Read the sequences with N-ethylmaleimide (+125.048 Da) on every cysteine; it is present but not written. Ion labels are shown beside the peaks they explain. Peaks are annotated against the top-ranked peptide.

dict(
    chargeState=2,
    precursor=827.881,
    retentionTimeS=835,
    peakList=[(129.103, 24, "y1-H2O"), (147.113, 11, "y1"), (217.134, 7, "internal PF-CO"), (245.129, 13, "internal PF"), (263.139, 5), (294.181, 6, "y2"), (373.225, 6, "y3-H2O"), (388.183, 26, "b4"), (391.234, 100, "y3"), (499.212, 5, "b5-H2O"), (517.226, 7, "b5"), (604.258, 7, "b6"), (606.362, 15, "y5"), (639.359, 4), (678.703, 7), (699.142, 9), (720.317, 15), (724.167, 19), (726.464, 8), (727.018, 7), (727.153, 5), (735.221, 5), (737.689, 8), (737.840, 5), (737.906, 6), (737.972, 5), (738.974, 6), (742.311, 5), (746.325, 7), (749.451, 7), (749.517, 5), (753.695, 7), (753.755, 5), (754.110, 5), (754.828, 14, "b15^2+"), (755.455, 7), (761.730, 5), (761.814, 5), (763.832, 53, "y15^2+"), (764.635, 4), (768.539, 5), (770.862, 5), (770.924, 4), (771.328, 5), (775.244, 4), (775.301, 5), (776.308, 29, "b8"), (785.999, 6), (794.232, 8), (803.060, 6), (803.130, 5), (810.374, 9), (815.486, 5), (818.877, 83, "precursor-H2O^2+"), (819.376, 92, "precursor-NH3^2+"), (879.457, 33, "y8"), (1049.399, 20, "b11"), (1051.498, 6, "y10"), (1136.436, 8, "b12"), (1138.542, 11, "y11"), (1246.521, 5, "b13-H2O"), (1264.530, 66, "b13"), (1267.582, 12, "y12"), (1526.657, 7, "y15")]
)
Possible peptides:
* KGSDESGDGSESKPFK - confident, 99%
PTMs: none | Chemical formula: C68H107N19O29 | Calculated monoisotopic mass: 1653.7482 Da | Share of listed intensity explained: 73% | Backbone bonds with an ion: 10 of 15 | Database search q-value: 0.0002 | Source protein: Asparagine--tRNA ligase, cytoplasmic (AsnRS, Q9V434) | Species: Drosophila melanogaster | Neutral mass: 1653.747 Da

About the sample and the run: Derived from Drosophila melanogaster. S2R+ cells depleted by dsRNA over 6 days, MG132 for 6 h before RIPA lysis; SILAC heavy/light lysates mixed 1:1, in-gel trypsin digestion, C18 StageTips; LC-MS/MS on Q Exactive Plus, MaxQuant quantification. Conditions of this sample: strain: S2R+; material: cells; silac mix: Hakai knockdown (heavy) vs lacZ control knockdown (light), forward. The sample was digested using trypsin. Instrument and fragmentation method: Q Exactive Plus, HCD.